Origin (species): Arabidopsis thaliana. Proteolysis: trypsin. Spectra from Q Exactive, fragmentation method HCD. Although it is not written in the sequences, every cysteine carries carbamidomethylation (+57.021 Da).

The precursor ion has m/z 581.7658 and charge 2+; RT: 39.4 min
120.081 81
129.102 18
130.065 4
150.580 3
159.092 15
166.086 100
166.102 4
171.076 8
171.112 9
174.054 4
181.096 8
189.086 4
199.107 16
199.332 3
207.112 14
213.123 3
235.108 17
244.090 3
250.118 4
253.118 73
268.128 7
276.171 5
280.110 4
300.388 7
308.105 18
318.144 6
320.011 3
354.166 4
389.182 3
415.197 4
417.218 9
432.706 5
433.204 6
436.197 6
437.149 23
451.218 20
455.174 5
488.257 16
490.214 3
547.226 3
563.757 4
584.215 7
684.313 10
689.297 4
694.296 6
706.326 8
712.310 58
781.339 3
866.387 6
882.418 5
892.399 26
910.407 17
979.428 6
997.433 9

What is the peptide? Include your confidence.
KFCFEPTSF
Certainty: 99%

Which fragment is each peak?
166.09,y(1)
120.08,imm(F)
253.12,y(2)
712.31,b(5)
892.40,b(7)-H2O
437.15,int CFE
451.22,y(4)
308.11,int FC
910.41,b(7)
235.11,y(2)-H2O
199.11,int PT
684.31,a(5)
171.11,int PT-CO
181.10,int PT-H2O
171.08,int TS-H2O
584.22,int FCFE
979.43,b(8)-H2O
436.20,b(3)
433.20,y(4)-H2O
694.30,b(5)-H2O
276.17,b(2)
455.17,int FCF
882.42,a(7)
189.09,int TS
354.17,y(3)
280.11,int FC-CO

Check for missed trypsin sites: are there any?
1 found, after K1.